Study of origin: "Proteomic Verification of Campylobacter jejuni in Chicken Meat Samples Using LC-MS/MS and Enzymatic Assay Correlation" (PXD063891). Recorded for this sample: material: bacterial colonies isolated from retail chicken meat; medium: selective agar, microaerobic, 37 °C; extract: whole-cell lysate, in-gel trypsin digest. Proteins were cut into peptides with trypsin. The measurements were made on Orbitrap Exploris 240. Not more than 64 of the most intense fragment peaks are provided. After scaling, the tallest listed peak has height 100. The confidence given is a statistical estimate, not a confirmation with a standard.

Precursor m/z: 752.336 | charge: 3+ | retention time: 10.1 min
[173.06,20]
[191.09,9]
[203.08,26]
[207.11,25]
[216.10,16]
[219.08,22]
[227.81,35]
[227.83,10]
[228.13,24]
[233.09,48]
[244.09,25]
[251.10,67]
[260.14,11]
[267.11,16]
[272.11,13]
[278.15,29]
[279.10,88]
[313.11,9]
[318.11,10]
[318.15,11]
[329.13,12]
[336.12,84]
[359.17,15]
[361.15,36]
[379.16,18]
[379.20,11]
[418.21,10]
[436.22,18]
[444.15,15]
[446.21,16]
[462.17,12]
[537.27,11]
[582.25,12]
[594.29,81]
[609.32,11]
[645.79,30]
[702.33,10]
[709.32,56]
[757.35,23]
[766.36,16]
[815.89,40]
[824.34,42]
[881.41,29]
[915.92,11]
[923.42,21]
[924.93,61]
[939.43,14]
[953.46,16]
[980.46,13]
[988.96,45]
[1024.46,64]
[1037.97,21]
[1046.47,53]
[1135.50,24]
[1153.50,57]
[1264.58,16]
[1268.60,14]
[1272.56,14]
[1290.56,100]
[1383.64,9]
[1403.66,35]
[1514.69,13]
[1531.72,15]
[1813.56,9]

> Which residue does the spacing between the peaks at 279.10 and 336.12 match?
The two peaks differ by 57.02; this matches glycine (G), residue mass 57.02.

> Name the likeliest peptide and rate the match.
YDGASMVQLHETVDDGTGTMK
ID confidence: 0.99

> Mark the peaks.
mz,ion
173.06,int. DG
191.09,int. SM-CO
216.10,int. GAS
219.08,int. SM
228.13,int. VQ
244.09,int. DGA
251.10,a2
260.14,y2-H2O
267.11,int. HE
278.15,y2
279.10,b2
318.11,b3-H2O
318.15,int. SMV
336.12,b3
359.17,int. MVQ
379.20,y3
418.21,y4-H2O
436.22,y4
446.21,int. SMVQ
537.27,y5
594.29,y6
645.79,y12 2+
702.33,y13 2+
709.32,y7
757.35,y14-H2O 2+
766.36,y14 2+
815.89,y15 2+
824.34,y8
881.41,y16 2+
915.92,y17-H2O 2+
923.42,y9
924.93,y17 2+
988.96,y19 2+
1024.46,y10
1037.97,y20-NH3 2+
1046.47,y20 2+
1135.50,y11-H2O
1153.50,y11
1272.56,y12-H2O
1290.56,y12
1403.66,y13
1514.69,y14-NH3
1531.72,y14

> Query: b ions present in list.
b2 and b3.